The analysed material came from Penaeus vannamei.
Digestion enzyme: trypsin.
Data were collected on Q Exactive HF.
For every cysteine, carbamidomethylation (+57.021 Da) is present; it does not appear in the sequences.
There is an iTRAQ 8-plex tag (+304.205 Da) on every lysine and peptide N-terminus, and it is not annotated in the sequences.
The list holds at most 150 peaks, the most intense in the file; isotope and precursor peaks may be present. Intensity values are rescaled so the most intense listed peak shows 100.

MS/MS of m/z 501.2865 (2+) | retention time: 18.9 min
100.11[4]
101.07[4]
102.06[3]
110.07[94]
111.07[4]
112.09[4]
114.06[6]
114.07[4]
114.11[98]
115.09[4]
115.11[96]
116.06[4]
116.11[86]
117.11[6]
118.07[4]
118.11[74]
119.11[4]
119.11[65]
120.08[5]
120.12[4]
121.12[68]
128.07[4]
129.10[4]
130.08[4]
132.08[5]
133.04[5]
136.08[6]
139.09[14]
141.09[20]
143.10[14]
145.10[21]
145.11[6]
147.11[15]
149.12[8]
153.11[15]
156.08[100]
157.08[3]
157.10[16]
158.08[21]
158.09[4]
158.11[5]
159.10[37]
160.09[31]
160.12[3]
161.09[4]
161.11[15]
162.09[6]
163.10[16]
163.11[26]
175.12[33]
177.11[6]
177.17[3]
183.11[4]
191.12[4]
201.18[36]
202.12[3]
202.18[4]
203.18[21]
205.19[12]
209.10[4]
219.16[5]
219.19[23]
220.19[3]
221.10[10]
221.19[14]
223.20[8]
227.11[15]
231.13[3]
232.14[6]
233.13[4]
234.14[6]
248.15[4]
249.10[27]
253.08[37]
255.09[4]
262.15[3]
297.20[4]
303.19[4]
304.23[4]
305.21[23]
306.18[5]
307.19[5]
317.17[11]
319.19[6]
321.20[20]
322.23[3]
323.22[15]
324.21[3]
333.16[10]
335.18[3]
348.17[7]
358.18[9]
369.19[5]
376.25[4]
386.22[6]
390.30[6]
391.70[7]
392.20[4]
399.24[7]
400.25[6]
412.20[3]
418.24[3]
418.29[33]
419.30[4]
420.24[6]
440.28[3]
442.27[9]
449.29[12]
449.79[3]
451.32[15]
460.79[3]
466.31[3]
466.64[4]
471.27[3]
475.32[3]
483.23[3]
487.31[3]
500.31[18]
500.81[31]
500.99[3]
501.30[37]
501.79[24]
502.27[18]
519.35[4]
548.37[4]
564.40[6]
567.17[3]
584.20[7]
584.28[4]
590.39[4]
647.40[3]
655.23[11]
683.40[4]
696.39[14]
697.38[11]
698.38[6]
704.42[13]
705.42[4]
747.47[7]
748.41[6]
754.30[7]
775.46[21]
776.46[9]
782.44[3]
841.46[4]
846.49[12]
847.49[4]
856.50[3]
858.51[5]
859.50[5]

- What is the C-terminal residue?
  The residue is histidine (H).

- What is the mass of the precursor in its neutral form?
  Using (m/z − 1.00728) × 2, the mass is 1000.558 Da.

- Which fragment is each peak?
  156.08 is y1 +H; 227.11 is y2 +A; 412.20 is y5 +GGA; 483.23 is y6 +A; 584.28 is y7 +T; 418.29 is b1 +I; 519.35 is b2 +T; 590.39 is b3 +A; 647.40 is b4 +G; 704.42 is b5 +G; 775.46 is b6 +A; 846.49 is b7 +A; 209.10 is y2-H2O; 390.30 is a1; 747.47 is a6; 110.07 is imm H; 114.11 is reporter ion; 115.11 is reporter ion; 116.11 is reporter ion; 117.11 is reporter ion; 118.11 is reporter ion; 119.11 is reporter ion; 119.11 is reporter ion; 120.12 is reporter ion; 121.12 is reporter ion; 111.07 is imm H iso1; 157.08 is y1 iso1; 419.30 is b1 iso1; 705.42 is b5 iso1; 776.46 is b6 iso1; 847.49 is b7 iso1

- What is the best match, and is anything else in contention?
  - ITAGGAAH [0.95]

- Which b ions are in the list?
  b1, b2, b3, b4, b5, b6 and b7.